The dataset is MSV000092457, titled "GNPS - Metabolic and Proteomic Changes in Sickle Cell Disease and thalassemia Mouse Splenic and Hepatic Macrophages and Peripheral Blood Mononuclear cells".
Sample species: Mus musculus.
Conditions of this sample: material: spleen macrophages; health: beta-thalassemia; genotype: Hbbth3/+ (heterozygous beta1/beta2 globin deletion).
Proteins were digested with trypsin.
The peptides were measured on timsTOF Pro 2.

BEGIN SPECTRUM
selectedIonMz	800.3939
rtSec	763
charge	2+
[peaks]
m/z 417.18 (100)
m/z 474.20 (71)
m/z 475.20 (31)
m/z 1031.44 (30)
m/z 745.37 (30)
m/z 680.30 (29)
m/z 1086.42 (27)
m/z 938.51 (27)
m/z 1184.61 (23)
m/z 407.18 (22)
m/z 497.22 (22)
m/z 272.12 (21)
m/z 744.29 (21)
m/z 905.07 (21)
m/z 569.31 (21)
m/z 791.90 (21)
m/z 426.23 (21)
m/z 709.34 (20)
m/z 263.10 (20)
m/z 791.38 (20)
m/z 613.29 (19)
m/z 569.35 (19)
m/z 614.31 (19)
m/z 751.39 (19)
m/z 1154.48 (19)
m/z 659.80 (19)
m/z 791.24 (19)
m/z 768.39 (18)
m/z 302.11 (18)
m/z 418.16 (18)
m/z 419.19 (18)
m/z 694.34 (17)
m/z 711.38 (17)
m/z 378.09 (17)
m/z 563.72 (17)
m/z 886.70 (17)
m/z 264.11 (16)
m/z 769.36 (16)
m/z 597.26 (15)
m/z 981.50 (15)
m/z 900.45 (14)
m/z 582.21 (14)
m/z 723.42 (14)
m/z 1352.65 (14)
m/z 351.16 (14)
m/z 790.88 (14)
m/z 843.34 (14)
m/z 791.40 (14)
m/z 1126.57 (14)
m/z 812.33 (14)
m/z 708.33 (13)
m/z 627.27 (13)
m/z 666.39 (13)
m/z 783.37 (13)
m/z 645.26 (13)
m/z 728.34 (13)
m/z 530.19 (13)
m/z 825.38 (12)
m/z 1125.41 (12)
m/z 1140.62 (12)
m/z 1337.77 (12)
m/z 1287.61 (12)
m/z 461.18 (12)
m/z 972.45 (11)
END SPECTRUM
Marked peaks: 263.10 [y2], 417.18 [y4], 474.20 [y5], 569.35 [b5], 666.39 [b6], 723.42 [b7], 768.39 [p-64^2], 791.38 [p-18^2], 938.51 [b9], 1031.44 [y11], 1126.57 [b11]
First choice: IVAERPGTNSTGPGPM(+15.99)
Probability correct: 60%
Alternative assignments: none in contention
Observed mass: 1598.773 Da